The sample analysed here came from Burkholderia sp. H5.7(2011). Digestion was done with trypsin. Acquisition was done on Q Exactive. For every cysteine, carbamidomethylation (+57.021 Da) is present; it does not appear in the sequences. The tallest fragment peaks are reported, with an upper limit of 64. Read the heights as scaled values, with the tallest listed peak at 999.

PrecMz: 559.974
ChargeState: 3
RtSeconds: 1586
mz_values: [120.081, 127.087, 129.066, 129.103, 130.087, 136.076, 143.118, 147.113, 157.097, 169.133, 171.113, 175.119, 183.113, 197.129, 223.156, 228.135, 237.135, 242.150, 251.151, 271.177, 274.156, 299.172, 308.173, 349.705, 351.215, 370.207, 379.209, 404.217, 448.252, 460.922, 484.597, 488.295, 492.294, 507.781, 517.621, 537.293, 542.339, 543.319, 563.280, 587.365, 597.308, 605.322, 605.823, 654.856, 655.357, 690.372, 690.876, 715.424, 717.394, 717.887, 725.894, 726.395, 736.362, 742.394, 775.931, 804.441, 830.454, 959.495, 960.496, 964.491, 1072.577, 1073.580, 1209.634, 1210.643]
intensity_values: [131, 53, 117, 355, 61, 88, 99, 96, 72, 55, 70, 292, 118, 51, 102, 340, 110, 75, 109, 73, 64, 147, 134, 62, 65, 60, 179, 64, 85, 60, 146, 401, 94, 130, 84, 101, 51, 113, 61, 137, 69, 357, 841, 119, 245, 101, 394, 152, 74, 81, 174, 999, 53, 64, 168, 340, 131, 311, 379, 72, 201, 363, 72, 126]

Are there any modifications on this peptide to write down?
No reportable modification.

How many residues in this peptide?
It contains 16 residues.

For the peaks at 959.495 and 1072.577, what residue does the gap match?
gap=113.082; residue=leucine or isoleucine (L/I); residue mass=113.084

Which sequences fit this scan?
* AGVAAVHLEDQVGQKR	99%

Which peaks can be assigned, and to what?
129.066 [b(2)], 175.119 [y(1)], 228.135 [b(3)], 242.150 [int(VAA)], 271.177 [a(4)], 299.172 [b(4)], 308.173 [int(AVH)], 349.705 [y(6)-NH3++], 370.207 [b(5)], 379.209 [int(AAVH)], 488.295 [y(4)], 587.365 [y(5)], 605.322 [y(10)++], 654.856 [y(11)++], 690.372 [y(12)++], 715.424 [y(6)], 725.894 [y(13)++], 830.454 [y(7)], 959.495 [y(8)], 1072.577 [y(9)], 1209.634 [y(10)]

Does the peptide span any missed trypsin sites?
Missed after K15; count 1.